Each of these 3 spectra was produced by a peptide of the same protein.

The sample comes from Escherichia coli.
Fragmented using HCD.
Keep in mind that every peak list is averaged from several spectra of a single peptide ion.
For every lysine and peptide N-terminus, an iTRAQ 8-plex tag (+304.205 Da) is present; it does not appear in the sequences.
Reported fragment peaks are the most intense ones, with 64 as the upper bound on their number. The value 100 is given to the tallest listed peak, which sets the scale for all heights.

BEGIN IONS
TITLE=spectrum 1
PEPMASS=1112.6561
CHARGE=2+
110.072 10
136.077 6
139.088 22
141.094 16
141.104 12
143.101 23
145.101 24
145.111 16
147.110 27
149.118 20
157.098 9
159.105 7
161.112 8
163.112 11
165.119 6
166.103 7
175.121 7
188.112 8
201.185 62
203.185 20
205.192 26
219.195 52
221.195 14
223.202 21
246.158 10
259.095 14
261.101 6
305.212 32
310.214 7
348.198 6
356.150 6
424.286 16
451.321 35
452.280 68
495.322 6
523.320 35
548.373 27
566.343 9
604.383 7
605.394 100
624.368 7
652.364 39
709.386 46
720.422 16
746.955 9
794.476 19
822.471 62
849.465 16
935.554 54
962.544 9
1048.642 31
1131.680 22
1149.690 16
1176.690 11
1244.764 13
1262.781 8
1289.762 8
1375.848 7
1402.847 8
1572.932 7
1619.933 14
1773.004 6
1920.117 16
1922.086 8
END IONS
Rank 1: FAEGILLTLIEDGPK [high]
Fragment matches: y1 = 451.321; y2 = 548.373; y3 = 605.394; y4 = 720.422; y5 = 849.465; y6 = 962.544; y8 = 1176.690; y9 = 1289.762; y10 = 1402.847; y12 = 1572.932; y14 = 1773.004; b1 = 452.280; b2 = 523.320; b3 = 652.364; b4 = 709.386; b5 = 822.471; b6 = 935.554; b7 = 1048.642; b8 = 1149.690; b9 = 1262.781; b10 = 1375.848; b12 = 1619.933; b8-H2O = 1131.680; b9-H2O = 1244.764; a1 = 424.286; a2 = 495.322; a3 = 624.368; a5 = 794.476; tag ion = 305.212

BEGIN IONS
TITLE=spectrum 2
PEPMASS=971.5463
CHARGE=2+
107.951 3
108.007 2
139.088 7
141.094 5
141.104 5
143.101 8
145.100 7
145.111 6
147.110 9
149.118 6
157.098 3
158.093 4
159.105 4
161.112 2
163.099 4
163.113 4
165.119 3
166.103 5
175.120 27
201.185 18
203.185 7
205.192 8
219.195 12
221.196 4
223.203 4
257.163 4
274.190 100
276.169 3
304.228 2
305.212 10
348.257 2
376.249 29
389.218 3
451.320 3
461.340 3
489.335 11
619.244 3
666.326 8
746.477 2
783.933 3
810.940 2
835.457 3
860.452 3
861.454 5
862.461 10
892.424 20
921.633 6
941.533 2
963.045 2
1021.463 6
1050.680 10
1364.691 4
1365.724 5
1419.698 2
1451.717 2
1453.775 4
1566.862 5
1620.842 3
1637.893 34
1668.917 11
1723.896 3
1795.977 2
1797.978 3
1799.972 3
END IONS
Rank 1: ALKEPENYDVR [high]
Fragment matches: y1 = 175.120; y2 = 274.190; y3 = 389.218; y5 = 666.326; y7 = 892.424; y8 = 1021.463; y9 = 1453.775; y10 = 1566.862; y10++ = 783.933; b1 = 376.249; b2 = 489.335; b3 = 921.633; b4 = 1050.680; b9 = 1668.917; y1-NH3 = 158.093; y2-NH3 = 257.163; a1 = 348.257; a2 = 461.340; prec-NH3++ = 963.045; internal-PENYD = 619.244; tag ion = 305.212

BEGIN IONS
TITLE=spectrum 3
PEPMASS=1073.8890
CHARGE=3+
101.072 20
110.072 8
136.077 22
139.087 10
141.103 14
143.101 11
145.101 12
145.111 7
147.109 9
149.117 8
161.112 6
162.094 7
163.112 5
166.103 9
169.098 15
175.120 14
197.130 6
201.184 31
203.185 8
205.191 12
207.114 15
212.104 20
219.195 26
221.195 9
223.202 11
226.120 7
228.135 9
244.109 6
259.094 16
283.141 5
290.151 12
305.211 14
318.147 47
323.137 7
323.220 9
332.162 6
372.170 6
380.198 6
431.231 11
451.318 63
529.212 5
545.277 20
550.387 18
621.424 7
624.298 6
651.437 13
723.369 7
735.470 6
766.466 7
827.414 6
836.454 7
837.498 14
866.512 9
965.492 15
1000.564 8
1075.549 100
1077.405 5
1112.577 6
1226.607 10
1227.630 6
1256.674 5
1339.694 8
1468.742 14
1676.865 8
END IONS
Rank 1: GM[Oxidation]DVLEFGGIEPNPAYETLMNAVK [high]
Fragment matches: y1 = 451.318; y2 = 550.387; y3 = 621.424; y4 = 735.470; y5 = 866.512; b3 = 624.298; b4 = 723.369; b5 = 836.454; b6 = 965.492; b7 = 1112.577; b9 = 1226.607; b10 = 1339.694; b11 = 1468.742; internal-GGI = 228.135; internal-NPA = 283.141; internal-PAY = 332.162; internal-PNPA = 380.198; imm. Y = 136.077; tag ion = 305.211; b9 isotope = 1227.630

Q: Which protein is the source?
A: NADPH-dependent aldehyde reductase YqhD (yqhD, Q46856).

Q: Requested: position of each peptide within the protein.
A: GMDVLEFGGIEPNPAYETLMNAVK (56-79), FAEGILLTLIEDGPK (216-230), ALKEPENYDVR (231-241).

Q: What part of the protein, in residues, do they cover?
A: 50/387 residues (13%).